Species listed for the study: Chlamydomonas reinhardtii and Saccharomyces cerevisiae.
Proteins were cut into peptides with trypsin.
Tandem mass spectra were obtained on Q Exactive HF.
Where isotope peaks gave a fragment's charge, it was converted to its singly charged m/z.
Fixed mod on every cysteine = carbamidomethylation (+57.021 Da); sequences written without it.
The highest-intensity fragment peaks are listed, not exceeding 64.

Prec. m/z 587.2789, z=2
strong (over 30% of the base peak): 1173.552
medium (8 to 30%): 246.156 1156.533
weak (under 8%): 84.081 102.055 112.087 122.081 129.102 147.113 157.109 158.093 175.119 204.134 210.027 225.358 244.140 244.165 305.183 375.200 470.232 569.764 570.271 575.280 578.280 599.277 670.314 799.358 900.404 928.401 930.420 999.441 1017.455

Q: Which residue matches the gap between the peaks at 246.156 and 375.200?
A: The interval measures 129.044 and matches glutamate (E), residue mass 129.043.

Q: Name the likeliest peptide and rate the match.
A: RSPEEAEEAR
Est. probability: 99%

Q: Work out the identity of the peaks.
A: 1173.55 = precursor, 246.16 = y2, 175.12 = y1, 928.40 = b8, 930.42 = y8, 799.36 = b7, 578.28 = precursor-H2O(2+), 157.11 = y1-H2O, 102.06 = immonium E, 158.09 = y1-NH3, 375.20 = y3, 1017.46 = y9, 112.09 = immonium R-NH3, 575.28 = y5, 244.14 = b2, 900.40 = a8, 999.44 = b9, 599.28 = b5, 470.23 = b4, 670.31 = b6

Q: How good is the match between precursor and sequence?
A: Computed m/z 587.2784, giving +0.9 ppm error.

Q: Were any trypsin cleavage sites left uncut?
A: 1, C-terminal to R1.

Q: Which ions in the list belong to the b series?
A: b2, b4, b5, b6, b7, b8 and b9.

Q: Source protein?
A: Protein CAJ1 (CAJ1, P39101, Saccharomyces cerevisiae), residues 361 to 370.